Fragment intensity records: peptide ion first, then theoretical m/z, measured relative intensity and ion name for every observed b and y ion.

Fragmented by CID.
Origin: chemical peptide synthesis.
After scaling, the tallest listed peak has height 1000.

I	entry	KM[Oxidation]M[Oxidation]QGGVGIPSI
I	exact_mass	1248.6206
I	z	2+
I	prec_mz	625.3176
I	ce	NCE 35
mass/charge  I  label
219.13  24  y2
276.14  3  b2
316.19  540  y3
333.14  1  b6++
411.19  6  b8++
423.17  6  b3
429.27  13  y4
467.73  25  b9++
486.29  30  y5
516.25  44  b10++
551.23  56  b4
559.77  149  b11++
585.36  21  y6
608.25  43  b5
642.38  6  y7
665.27  12  b6
699.40  13  y8
764.34  76  b7
821.36  29  b8
827.46  16  y9
934.45  1000  b9
974.50  6  y10
1031.50  5  b10
1118.53  9  b11
1121.53  4  y11

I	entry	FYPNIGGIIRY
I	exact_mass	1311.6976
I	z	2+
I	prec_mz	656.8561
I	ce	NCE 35
mass/charge  I  label
311.14  190  b2
311.19  190  y5++
396.24  1  y7++
408.19  5  b3
451.27  109  y3
501.79  747  y9++
522.23  14  b4
564.35  31  y4
566.32  253  b10++
583.32  80  y10++
621.37  134  y5
635.32  202  b5
678.39  594  y6
692.34  51  b6
749.36  8  b7
791.48  178  y7
862.45  41  b8
905.52  81  y8
975.53  54  b9
1002.57  1000  y9
1131.63  10  b10
1165.64  3  y10

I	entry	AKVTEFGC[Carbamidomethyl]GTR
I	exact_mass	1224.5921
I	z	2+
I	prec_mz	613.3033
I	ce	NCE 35
mass/charge  I  label
175.12  8  y1
200.14  161  b2
265.15  2  b5++
275.62  2  y5++
276.17  9  y2
299.21  171  b3
333.19  49  y3
349.16  1  y6++
367.20  1  b7++
400.26  58  b4
413.68  3  y7++
447.21  4  b8++
464.20  9  y8++
475.72  11  b9++
493.22  94  y4
513.74  25  y9++
529.30  186  b5
550.24  346  y5
577.78  133  y10++
676.37  120  b6
697.31  612  y6
733.39  30  b7
826.35  293  y7
893.42  31  b8
927.40  1000  y8
950.44  13  b9
1026.47  877  y9
1051.49  27  b10

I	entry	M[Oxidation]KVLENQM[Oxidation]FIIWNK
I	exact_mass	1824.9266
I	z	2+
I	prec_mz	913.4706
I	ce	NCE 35
mass/charge  I  label
261.16  78  y2
276.14  56  b2
375.21  165  b3
430.22  55  b7++
447.24  488  y3
484.26  88  y7++
488.29  192  b4
503.74  50  b8++
560.32  502  y4
577.27  141  b9++
605.31  68  y9++
617.33  184  b5
633.81  118  b10++
669.83  66  y10++
673.40  331  y5
690.36  90  b11++
726.37  91  y11++
731.38  183  b6
783.40  226  b12++
839.95  1000  y13++
840.42  1000  b13++
967.51  118  y7
1006.47  92  b8
1095.57  195  y8
1153.54  79  b9
1209.61  556  y9
1266.62  531  b10
1338.65  257  y10
1379.71  671  b11
1451.74  313  y11
1550.80  291  y12
1565.79  375  b12
1678.90  64  y13
1679.83  101  b13

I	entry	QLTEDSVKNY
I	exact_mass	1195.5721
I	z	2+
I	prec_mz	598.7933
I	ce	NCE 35
mass/charge  I  label
182.08  237  y1
242.15  124  b2
296.12  314  y2
343.20  39  b3
363.18  12  y6++
424.22  514  y3
472.24  50  b4
478.22  110  y8++
508.26  1000  b9++
523.29  103  y4
587.27  74  b5
610.32  183  y5
674.30  25  b6
725.35  191  y6
773.37  177  b7
854.39  125  y7
901.46  226  b8
955.44  366  y8
1015.51  441  b9
1068.52  11  y9

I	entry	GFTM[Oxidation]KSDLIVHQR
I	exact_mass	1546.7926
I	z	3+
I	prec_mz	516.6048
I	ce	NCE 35
mass/charge  I  label
152.09  1  y2++
175.12  51  y1
205.10  56  b2
220.62  177  y3++
270.16  286  y4++
291.14  5  b5++
303.18  215  y2
306.14  44  b3
326.70  115  y5++
383.24  481  y6++
392.17  24  b7++
440.24  892  y3
448.71  501  b8++
453.18  42  b4
505.25  369  b9++
539.30  1000  y4
548.32  133  y9++
554.79  38  b10++
581.28  37  b5
621.83  245  y10++
623.32  104  b11++
652.39  172  y5
668.31  19  b6
672.36  550  y11++
687.35  59  b12++
765.47  77  y6
783.33  213  b7
880.50  12  y7
896.42  323  b8
967.53  12  y8
1009.50  156  b9
1095.63  4  y9
1108.57  39  b10

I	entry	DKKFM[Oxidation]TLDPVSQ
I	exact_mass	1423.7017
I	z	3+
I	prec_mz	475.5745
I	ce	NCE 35
mass/charge  I  label
147.08  44  y1
234.11  212  y2
244.13  7  b2
260.15  4  b4++
333.18  3  y3
372.22  16  b3
384.19  3  b6++
430.23  13  y4
440.73  20  b7++
498.25  66  b8++
519.29  19  b4
545.26  4  y5
546.77  22  b9++
591.30  6  y10++
596.31  1000  b10++
639.82  477  b11++
655.34  3  y11++
658.34  1  y6
666.33  2  b5
759.39  1  y7
767.38  1  b6
880.46  2  b7
906.42  1  y8
995.49  2  b8

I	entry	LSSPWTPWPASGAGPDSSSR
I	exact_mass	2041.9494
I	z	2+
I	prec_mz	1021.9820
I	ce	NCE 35
mass/charge  I  label
349.18  8  y3
385.21  25  b4
436.22  50  y4
496.23  4  y11++
544.75  5  y12++
551.24  6  y5
571.29  22  b5
648.29  45  y6
672.34  60  b6
686.32  36  y14++
705.32  131  y7
736.84  74  y15++
769.39  6  b7
776.35  35  y8
829.88  11  y16++
833.37  86  y9
878.41  521  y17++
920.41  144  y10
921.92  221  y18++
955.47  167  b8
965.44  18  y19++
991.44  28  y11
1052.52  4  b9
1088.50  664  y12
1123.56  46  b10
1210.59  35  b11
1267.61  16  b12
1274.58  56  y13
1338.65  60  b13
1371.63  1000  y14
1395.67  22  b14
1472.68  203  y15
1492.72  2  b15
1607.75  29  b16
1658.76  11  y16
1694.78  6  b17
1755.81  6  y17
1781.81  4  b18
1842.84  1  y18
1868.84  7  b19

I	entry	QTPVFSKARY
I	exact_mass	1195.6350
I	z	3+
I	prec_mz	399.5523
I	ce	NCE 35
mass/charge  I  label
182.08  13  y1
205.11  2  y3++
230.11  28  b2
269.16  25  y4++
312.68  118  y5++
327.17  5  b3
338.18  10  y2
386.21  215  y6++
409.22  179  y3
426.23  2  b4
430.24  1  b8++
435.75  56  y7++
484.27  1000  y8++
508.29  57  b9++
534.80  16  y9++
537.31  54  y4
573.30  4  b5
624.35  104  y5
660.34  1  b6
771.41  24  y6
788.43  1  b7
870.48  1  y7
967.54  1  y8

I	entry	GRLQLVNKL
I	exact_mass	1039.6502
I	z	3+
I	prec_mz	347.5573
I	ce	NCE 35
mass/charge  I  label
132.10  15  y1
187.62  11  y3++
214.13  152  b2
228.14  294  b4++
237.16  290  y4++
260.20  15  y2
284.68  724  b5++
293.70  187  y5++
327.21  37  b3
334.22  841  b6++
374.24  1000  y3
391.24  13  b7++
414.27  41  y7++
455.27  431  b4
455.29  431  b8++
473.31  910  y4
492.32  1  y8++
568.36  230  b5
586.39  288  y5
667.42  12  b6
781.47  3  b7

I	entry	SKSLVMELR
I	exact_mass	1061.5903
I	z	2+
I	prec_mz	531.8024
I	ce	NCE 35
mass/charge  I  label
175.12  29  y1
216.13  346  b2
258.16  15  b5++
288.20  252  y2
303.17  58  b3
388.20  21  b7++
416.25  87  b4
417.25  87  y3
424.24  19  y7++
488.29  88  y8++
515.32  180  b5
548.29  299  y4
646.36  66  b6
647.35  268  y5
760.44  227  y6
775.40  137  b7
847.47  1000  y7
888.49  25  b8
975.57  3  y8

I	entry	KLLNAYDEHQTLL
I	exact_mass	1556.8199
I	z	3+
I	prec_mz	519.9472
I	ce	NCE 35
mass/charge  I  label
178.14  1  b3++
235.16  4  b4++
242.19  8  b2
245.19  112  y2
270.68  3  b5++
306.18  2  y5++
346.23  9  y3
352.21  27  b6++
355.27  12  b3
370.70  14  y6++
409.72  34  b7++
428.21  34  y7++
469.31  29  b4
474.25  33  b8++
474.29  33  y4
540.35  49  b5
542.77  37  b9++
545.26  4  y9++
602.29  9  y10++
606.80  72  b10++
611.35  20  y5
657.33  1000  b11++
703.41  15  b6
740.39  17  y6
818.44  15  b7
855.42  45  y7
947.48  1  b8
1018.48  2  y8
1084.54  1  b9
1089.52  1  y9
1212.60  1  b10
1313.65  1  b11

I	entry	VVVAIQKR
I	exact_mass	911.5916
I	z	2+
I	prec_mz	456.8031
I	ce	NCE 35
mass/charge  I  label
175.12  42  y1
199.14  258  b2
272.68  43  y4++
298.21  89  b3
303.21  43  y2
308.20  73  y5++
357.73  1000  y6++
369.25  72  b4
407.27  222  y7++
431.27  158  y3
482.33  26  b5
544.36  243  y4
610.39  15  b6
615.39  451  y5
714.46  675  y6
738.49  10  b7
813.53  13  y7

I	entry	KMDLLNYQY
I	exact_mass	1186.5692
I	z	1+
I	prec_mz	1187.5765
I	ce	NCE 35
mass/charge  I  label
375.17  24  b3
473.20  52  y3
488.25  52  b4
587.25  59  y4
601.34  367  b5
700.33  42  y5
715.38  207  b6
813.41  79  y6
878.44  730  b7
928.44  30  y7
1006.50  1000  b8
1059.48  38  y8